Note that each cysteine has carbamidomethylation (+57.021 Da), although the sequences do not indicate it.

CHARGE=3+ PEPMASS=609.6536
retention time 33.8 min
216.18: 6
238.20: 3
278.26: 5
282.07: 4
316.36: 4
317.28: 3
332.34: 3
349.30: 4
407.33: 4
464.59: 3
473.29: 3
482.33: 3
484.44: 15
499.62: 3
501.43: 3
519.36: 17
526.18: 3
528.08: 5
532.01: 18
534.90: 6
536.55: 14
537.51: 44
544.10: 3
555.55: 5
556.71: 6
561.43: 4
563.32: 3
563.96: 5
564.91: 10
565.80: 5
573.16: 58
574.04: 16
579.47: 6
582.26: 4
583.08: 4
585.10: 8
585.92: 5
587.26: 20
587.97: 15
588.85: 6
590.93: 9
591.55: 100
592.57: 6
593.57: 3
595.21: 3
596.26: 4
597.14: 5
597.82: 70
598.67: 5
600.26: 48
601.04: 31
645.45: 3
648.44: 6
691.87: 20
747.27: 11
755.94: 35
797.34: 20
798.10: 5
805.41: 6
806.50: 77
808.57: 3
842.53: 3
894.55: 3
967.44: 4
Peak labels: {"y2": 278.26, "y9": 967.44, "y9 2+": 484.44, "y10 2+": 534.90, "y11 2+": 591.55, "y12 2+": 648.44, "y13 2+": 691.87, "y14 2+": 755.94, "y15 2+": 806.50, "b2": 216.18, "b6": 645.45, "y15-H2O 2+": 797.34, "b12-H2O 2+": 597.82, "b5 or y15-H2O 3+": 532.01, "y14-H2O 2+ or y14-NH3 2+": 747.27}
What it could be:
* SQTQSLNTPGPTLSHPR[Label:13C(6)] - 99%
PTMs: a heavy SILAC label on R17
Formula: C70[13C]6H125N25O27
Theoretical neutral mass: 1825.9378 Da
Precursor mass error: +0.6 ppm
Intensity explained: 47%
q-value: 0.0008
Source protein: Vinexin (Sorbs3, Q9R1Z8)
Measured neutral mass: 1825.939 Da
Order not shown by the fragments: S1-Q2, P9-H15, P16-R17

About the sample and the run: The origin of the sample is Mus musculus. TtT/GF cells SILAC-labelled (light Arg/Lys vs 13C6 Arg/Lys); vehicle (light) mixed with TGFβ or SB431542 (heavy) samples; proteins fractionated into about 24 fractions; LC-MS/MS on LTQ Orbitrap. Digestion: trypsin. Source instrument: LTQ Orbitrap. Fragment m/z values are accurate only to about 0.5.